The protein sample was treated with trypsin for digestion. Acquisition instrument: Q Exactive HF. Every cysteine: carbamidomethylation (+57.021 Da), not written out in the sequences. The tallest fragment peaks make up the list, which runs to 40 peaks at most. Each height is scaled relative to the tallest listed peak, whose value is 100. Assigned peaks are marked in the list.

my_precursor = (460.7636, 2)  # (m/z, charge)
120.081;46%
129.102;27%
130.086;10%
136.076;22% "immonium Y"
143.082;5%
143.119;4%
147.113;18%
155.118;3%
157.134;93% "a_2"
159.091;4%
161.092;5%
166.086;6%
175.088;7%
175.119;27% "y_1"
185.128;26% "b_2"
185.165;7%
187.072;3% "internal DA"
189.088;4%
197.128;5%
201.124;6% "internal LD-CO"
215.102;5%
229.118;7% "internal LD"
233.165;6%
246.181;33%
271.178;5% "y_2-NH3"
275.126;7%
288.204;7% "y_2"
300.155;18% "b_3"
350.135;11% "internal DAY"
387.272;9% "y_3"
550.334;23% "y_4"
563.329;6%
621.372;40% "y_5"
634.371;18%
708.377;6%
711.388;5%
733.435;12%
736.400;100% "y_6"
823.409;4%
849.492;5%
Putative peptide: ALDAYVIR
Confidence: 99%
PTMs: none
Elemental formula: C42H69N11O12
Calculated monoisotopic mass: 919.5127 Da
Precursor mass error: -0.1 ppm
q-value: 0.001